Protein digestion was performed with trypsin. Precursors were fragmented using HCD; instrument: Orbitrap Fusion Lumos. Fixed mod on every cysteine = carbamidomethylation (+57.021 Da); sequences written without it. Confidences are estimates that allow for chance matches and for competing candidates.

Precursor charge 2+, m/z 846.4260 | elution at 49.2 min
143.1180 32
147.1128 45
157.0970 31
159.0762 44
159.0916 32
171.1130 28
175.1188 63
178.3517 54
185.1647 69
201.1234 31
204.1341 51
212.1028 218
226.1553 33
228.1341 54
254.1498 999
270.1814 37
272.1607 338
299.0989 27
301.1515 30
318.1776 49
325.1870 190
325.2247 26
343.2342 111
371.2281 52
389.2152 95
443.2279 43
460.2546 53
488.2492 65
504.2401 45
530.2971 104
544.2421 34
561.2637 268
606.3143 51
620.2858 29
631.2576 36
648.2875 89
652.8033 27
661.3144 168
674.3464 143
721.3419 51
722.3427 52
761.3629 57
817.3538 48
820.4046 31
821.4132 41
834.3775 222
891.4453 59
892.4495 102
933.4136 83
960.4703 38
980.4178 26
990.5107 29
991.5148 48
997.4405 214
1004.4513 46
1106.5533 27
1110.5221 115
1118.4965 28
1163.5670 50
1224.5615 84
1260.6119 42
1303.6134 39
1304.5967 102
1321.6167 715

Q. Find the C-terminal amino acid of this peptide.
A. K (lysine).

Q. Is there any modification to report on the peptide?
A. No, nothing to report.

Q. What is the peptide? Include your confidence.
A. GTLVPNLYCIGDANGK
Chance of being right: 99%

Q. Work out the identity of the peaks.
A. 147.11 (y1), 204.13 (y2), 318.18 (y3), 389.22 (y4), 504.24 (y5), 561.26 (y6), 674.35 (y7), 834.38 (y8), 997.44 (y9), 1110.52 (y10), 1224.56 (y11), 1321.62 (y12), 661.31 (y12^2+), 159.08 (b2), 272.16 (b3), 371.23 (b4), 301.15 (y3-NH3), 544.24 (y6-NH3), 817.35 (y8-NH3), 980.42 (y9-NH3), 1304.60 (y12-NH3), 652.80 (y12-NH3^2+), 254.15 (b3-H2O), 343.23 (a4), 143.12 (internal IG-CO), 171.11 (internal IG), 212.10 (internal PN), 228.13 (internal NL), 325.19 (internal PNL), 488.25 (internal PNLY), 761.36 (internal PNLYCI)

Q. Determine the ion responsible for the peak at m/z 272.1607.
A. The ion observed at m/z 272.1607 is b3. It represents the first 3 residues (GTL), charge 1+.

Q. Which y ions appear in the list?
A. y1, y2, y3, y4, y5, y6, y7, y8, y9, y10, y11 and y12.